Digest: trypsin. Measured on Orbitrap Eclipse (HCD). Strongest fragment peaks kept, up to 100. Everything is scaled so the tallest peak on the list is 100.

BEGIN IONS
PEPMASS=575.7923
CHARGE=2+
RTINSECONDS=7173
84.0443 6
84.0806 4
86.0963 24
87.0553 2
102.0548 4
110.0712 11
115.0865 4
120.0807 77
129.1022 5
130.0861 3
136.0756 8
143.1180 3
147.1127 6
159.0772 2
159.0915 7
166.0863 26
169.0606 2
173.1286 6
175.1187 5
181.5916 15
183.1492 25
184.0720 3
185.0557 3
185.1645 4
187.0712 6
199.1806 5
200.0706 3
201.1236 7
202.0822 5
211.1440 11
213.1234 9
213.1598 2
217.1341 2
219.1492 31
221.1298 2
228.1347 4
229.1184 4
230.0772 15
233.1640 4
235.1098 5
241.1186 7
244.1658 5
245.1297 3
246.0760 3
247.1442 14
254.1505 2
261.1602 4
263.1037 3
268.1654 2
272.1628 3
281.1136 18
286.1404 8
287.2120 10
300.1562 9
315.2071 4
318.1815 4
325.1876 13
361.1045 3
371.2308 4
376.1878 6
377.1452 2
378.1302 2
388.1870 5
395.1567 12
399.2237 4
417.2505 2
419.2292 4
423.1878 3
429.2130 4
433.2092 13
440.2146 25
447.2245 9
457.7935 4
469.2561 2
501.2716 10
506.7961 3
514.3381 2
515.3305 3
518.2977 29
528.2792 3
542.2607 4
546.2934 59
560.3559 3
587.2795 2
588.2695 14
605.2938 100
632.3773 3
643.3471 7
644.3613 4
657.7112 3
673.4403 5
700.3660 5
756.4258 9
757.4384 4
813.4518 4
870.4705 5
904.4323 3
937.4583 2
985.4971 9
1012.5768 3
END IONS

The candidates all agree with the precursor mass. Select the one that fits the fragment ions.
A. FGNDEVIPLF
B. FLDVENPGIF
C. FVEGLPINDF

C, that is, FVEGLPINDF.

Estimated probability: 0.99
Ion assignments:
605.29,y5
120.08,F immonium
546.29,b5
219.15,a2
518.30,a5
166.09,y1
440.21,internal PIND
183.15,internal LP-CO
86.10,L/I immonium
281.11,y2
230.08,internal ND
247.14,b2
588.27,y5-NH3
433.21,b4
325.19,internal PIN
395.16,y3
211.14,internal LP
985.50,b9
756.43,b7
300.16,internal EGL
286.14,internal VEG
201.12,internal VE-CO
643.35,b6
376.19,b3
84.04,E-H2O immonium
187.07,internal EG
202.08,internal ND-CO
700.37,y6-H2O
870.47,b8
399.22,internal VEGL
228.13,internal IN
102.05,E immonium
229.12,internal VE
528.28,b5-H2O
263.10,y2-H2O
377.15,y3-H2O
87.06,N immonium
169.06,internal EG-H2O
587.28,y5-H2O
378.13,y3-NH3
268.17,internal GLP
159.08,internal EG-CO